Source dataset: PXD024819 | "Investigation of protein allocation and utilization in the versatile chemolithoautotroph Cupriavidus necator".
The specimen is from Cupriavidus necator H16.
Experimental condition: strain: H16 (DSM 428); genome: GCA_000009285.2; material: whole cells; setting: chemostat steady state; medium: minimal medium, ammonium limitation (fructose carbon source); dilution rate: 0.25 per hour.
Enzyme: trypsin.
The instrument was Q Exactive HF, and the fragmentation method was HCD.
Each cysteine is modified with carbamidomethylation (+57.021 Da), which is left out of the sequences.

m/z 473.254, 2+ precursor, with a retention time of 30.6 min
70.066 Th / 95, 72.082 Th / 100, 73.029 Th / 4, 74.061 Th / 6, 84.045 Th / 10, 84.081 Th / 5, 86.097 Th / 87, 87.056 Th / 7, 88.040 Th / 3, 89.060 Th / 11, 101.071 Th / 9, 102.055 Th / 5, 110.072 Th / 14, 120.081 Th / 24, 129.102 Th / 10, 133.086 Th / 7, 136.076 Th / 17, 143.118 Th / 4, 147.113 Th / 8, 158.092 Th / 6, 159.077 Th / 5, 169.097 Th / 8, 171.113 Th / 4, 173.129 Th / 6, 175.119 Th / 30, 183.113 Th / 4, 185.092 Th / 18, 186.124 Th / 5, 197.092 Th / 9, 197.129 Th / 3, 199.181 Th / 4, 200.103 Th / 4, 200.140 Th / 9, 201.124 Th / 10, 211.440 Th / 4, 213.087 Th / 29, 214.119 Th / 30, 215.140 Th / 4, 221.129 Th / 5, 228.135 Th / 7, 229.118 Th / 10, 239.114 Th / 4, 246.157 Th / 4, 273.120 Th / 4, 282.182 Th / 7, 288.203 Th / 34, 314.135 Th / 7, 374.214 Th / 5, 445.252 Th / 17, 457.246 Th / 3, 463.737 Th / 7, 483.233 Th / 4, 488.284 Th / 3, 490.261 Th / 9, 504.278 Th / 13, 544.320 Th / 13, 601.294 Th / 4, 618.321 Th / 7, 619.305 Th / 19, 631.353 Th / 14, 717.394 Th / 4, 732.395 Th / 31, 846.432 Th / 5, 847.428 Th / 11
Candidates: {"VNIDTDIR": "almost certain, 99%"}
Modifications: none | Chemical formula: C39H68N12O15 | Theoretical neutral mass: 944.4927 Da | Residues whose order the peaks leave open: T5-D6
Peak labels: [(72.08, "Imm-V"), (74.06, "Imm-T"), (86.10, "Imm-L/I"), (87.06, "Imm-N"), (88.04, "Imm-D"), (158.09, "y1-NH3"), (175.12, "y1"), (186.12, "a2"), (197.09, "b2-NH3"), (200.14, "internal-NI-CO"), (201.12, "internal-ID-CO"), (214.12, "b2"), (228.14, "internal-NI"), (229.12, "internal-ID"), (288.20, "y2"), (504.28, "y4"), (601.29, "y5-H2O"), (619.31, "y5"), (732.40, "y6"), (846.43, "y7")]